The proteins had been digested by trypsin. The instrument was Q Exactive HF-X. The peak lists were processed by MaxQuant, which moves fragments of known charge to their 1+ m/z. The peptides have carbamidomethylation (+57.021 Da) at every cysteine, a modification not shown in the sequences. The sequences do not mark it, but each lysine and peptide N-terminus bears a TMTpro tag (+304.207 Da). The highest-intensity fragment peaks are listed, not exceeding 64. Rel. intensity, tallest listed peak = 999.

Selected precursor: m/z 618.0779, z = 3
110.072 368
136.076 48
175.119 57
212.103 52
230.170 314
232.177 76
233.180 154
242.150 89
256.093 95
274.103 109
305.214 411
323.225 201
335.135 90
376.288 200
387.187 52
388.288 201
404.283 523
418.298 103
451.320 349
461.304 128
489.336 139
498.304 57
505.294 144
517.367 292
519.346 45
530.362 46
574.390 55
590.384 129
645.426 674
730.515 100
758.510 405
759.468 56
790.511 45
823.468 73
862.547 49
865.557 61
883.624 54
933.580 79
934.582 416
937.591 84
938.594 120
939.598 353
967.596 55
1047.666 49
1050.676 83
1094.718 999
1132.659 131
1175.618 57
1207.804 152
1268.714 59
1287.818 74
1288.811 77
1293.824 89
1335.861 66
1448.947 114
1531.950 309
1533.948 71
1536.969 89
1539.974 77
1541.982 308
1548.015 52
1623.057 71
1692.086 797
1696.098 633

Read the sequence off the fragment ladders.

The precursor at m/z 618.0779 with charge 3+ has a neutral mass of 1851.212 Da.

y series, reading in from the C-terminus, initial value water plus a proton (19.018):
y1 451.320: +432.302 = K(+304.21)
y2 883.624: +432.304 = K(+304.21)
y4 1094.718: +211.094 = a gap that could be N + P
y5 1207.804: +113.086 = L/I
y6 1335.861: +128.057 = Q
y7 1448.947: +113.086 = L/I
Step from the final y ion to the whole peptide (MH+): 403.27 = V with the terminal +304.21

From the N-terminus, the b series, with one proton (1.007) as its origin:
b1 404.283: +403.276 = V with the terminal +304.21
b2 517.367: +113.084 = L/I
b3 645.426: +128.059 = Q
b4 758.510: +113.084 = L/I

That gives VLQL[gap 211.094]KK; these steps do not settle the rest. L is written for L/I.

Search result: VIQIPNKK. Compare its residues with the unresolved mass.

211.094 Da is PN, whose residues add up to 211.096.
The peptide's calculated mass is 1851.213 Da.

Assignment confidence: 99%
Peak assignments: 305.214 -> intact tag | 376.288 -> a1 | 404.283 -> b1 | 451.320 -> y1 | 517.367 -> b2 | 645.426 -> b3 | 730.515 -> a4 | 758.510 -> b4 | 883.624 -> y2 | 1094.718 -> y4 | 1207.804 -> y5 | 1335.861 -> y6 | 1448.947 -> y7